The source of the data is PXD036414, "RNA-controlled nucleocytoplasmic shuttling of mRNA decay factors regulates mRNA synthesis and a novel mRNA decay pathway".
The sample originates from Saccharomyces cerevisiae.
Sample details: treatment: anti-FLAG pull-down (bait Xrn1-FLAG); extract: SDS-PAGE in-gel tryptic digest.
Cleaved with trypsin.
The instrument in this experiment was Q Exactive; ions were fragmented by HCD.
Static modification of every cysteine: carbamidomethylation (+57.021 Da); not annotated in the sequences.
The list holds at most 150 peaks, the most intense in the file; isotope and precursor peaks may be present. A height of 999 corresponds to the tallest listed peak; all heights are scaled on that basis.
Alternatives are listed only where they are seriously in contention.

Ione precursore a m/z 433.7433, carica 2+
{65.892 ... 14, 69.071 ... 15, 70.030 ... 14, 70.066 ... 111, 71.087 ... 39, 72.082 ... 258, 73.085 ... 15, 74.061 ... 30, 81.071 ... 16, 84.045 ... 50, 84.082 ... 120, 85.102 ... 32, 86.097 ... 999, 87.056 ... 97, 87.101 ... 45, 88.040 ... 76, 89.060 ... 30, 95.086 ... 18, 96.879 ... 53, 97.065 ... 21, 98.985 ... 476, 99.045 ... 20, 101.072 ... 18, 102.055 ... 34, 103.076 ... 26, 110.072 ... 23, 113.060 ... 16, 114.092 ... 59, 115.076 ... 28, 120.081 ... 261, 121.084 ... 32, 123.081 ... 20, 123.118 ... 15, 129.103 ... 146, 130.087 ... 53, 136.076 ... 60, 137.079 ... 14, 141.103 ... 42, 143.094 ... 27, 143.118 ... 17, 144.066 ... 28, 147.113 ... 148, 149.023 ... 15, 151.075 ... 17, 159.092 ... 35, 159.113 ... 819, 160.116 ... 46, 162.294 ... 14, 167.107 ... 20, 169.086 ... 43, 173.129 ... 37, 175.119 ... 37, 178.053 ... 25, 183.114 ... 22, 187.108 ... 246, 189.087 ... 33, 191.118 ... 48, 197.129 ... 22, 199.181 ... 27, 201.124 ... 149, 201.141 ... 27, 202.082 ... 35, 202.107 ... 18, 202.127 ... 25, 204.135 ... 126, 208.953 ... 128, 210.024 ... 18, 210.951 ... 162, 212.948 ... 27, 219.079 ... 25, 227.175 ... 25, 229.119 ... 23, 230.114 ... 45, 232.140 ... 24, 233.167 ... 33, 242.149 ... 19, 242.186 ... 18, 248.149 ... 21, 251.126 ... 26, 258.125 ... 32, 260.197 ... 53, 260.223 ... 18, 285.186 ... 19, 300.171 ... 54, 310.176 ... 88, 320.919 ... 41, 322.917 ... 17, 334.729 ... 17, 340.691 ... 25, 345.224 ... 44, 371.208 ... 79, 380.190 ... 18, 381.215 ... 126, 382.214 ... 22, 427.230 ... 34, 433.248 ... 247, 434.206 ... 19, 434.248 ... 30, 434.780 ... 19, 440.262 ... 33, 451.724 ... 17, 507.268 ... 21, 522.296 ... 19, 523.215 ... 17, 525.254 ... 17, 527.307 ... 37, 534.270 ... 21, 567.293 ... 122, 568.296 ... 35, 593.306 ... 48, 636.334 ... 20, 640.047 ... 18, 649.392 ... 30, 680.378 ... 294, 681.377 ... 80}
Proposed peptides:
* SVLWAYK (98%)
Molecular formula: C43H63N9O10; Intensity explained: 50%; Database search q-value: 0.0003; Source protein: RNA cytidine acetyltransferase (KRE33, P53914); Observed mass: 865.472 Da
Annotated peaks: 72.082 (imm V) | 73.085 (imm V 13C) | 84.082 (imm K-NH3) | 86.097 (imm L/I) | 87.101 (imm L/I 13C) | 129.103 (y1-H2O) | 130.087 (y1-NH3) | 136.076 (imm Y) | 137.079 (imm Y 13C) | 147.113 (y1) | 159.092 (imm W) | 159.113 (a2) | 160.116 (a2 13C) | 187.108 (b2) | 258.125 (WA internal) | 300.171 (LW internal) | 310.176 (y2) | 340.691 (y5(2+)) | 371.208 (LWA internal) | 381.215 (y3) | 382.214 (y3 13C) | 534.270 (LWAY internal) | 567.293 (y4) | 568.296 (y4 13C) | 680.378 (y5) | 681.377 (y5 13C)